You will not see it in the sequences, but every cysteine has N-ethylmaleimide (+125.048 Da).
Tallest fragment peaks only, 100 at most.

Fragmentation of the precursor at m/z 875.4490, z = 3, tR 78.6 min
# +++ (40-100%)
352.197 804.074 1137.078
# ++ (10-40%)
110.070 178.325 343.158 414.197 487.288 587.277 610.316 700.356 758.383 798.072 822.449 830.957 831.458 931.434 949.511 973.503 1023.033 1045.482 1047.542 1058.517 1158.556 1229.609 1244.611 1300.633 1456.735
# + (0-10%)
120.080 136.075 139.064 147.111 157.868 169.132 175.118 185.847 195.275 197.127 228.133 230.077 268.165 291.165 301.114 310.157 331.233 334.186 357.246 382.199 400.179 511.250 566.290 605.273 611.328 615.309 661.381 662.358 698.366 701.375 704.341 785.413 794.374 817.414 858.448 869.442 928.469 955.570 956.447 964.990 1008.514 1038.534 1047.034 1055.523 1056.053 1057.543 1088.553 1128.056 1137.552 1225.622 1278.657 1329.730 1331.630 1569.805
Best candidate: TLHPMTQFVIGVAALNHDSQFAAR, probability 99%
Chemical formula: C117H182N34O33S
Share of listed intensity explained: 54%
Backbone bonds with an ion: 16 of 23
Order taken from the database: T1-L2, T6-F8, S19-A23
Marked peaks:
m/z 110.070: Imm-H
m/z 120.080: Imm-F
m/z 175.118: y1
m/z 197.127: b2-H2O
m/z 228.133: LN internal
m/z 334.186: b3-H2O
m/z 352.197: b3
m/z 605.273: PMTQF internal
m/z 615.309: y11++
m/z 698.366: b13++
m/z 700.356: y13++
m/z 704.341: PMTQFV internal
m/z 758.383: y21+++
m/z 785.413: y15++
m/z 794.374: y7
m/z 804.074: y22+++
m/z 869.442: p-H2O+++
m/z 928.469: a8
m/z 931.434: y8
m/z 956.447: b8
m/z 964.990: b18-NH3++
m/z 973.503: b18++
m/z 1008.514: b19-NH3++
m/z 1023.033: y19++
m/z 1045.482: y9
m/z 1055.523: b9
m/z 1088.553: y20++
m/z 1128.056: y21-H2O++
m/z 1137.078: y21++
m/z 1158.556: y10
m/z 1225.622: b11
m/z 1229.609: y11
m/z 1300.633: y12
m/z 1456.735: y14
m/z 1569.805: y15

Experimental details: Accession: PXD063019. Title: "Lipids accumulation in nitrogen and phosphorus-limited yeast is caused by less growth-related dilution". The study's record names Yarrowia lipolytica and Rhodotorula toruloides. Sample conditions: strain: IFO0880; material: cells; method: label-free data-dependent acquisition, Orbitrap Fusion Lumos. Proteins were proteolysed with trypsin. Tandem mass spectra were obtained by HCD.